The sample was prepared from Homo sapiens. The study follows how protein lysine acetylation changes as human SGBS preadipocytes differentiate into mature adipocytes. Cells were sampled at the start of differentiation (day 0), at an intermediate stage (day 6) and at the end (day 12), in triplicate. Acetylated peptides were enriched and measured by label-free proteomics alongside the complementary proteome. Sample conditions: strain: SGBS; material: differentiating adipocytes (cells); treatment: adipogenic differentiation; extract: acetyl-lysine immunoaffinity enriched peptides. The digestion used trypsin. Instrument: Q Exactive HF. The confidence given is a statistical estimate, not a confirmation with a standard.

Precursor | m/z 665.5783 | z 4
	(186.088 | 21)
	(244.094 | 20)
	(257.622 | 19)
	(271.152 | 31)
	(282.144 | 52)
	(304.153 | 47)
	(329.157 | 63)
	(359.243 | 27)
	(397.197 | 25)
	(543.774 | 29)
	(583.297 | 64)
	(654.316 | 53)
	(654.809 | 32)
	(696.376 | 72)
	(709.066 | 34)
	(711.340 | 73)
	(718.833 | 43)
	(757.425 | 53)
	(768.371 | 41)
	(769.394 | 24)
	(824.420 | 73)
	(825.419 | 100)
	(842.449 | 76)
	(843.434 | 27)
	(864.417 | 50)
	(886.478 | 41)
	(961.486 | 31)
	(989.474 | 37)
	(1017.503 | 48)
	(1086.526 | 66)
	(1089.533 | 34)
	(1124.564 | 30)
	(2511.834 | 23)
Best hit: NRPGSALEK[Acetyl]EVESMGAHLNAYSTR
Certainty: fairly confident, 90%
Next best: -
Share of listed intensity explained: 46%
Bond coverage: 11 of 23
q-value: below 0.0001
Protein: Cytochrome b-c1 complex subunit 1, mitochondrial (UQCRC1, P31930)
Position in protein: 103-126
Organism: Homo sapiens
Measured neutral mass: 2658.284 Da
Residues whose order the peaks leave open: N1-R2, P3-A6, K9-E10, S13-M14, G15-A16, N19-R24
Peak assignments: 186.088 [NA internal], 271.152 [b2], 583.297 [b6], 654.316 [y12++], 696.376 [b7], 711.340 [y6], 718.833 [y13++], 768.371 [y14++], 824.420 [y7], 825.419 [b8], 961.486 [y8], 1089.533 [y10], 1124.564 [b10]